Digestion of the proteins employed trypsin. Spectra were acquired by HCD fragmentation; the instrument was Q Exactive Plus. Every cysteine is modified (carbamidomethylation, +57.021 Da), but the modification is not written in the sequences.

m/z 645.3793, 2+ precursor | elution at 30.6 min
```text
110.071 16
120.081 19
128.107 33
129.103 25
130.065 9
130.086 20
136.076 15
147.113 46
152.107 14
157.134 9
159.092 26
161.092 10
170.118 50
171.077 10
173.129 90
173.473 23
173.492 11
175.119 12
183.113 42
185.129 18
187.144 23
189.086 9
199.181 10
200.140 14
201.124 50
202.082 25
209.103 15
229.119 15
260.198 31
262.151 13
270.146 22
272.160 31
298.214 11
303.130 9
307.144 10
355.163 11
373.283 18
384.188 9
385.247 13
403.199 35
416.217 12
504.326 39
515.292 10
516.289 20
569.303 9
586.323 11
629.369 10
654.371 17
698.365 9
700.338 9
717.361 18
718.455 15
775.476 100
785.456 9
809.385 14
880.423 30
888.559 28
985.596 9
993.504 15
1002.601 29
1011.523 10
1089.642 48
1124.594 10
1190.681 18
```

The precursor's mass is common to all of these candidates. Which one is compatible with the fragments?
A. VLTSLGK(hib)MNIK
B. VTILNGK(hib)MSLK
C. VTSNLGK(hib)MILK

VTSNLGK(hib)MILK, labeled C.

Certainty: very likely, 90%
Annotated peaks:
129.10 y_1-18
130.09 y_1-17
147.11 y_1
161.09 int TS-28
171.08 int TS-18
173.13 a_2
183.11 b_2-18
189.09 int TS
201.12 b_2
202.08 int SN
260.20 y_2
270.15 b_3-18
272.16 int GK(hib)
303.13 int TSN
373.28 y_3
384.19 b_4-18
385.25 int LGK(hib)
403.20 int GK(hib)M
416.22 int TSNL
504.33 y_4
515.29 b_5
516.29 int LGK(hib)M
718.46 y_5
775.48 y_6
888.56 y_7
1002.60 y_8
1089.64 y_9
1190.68 y_10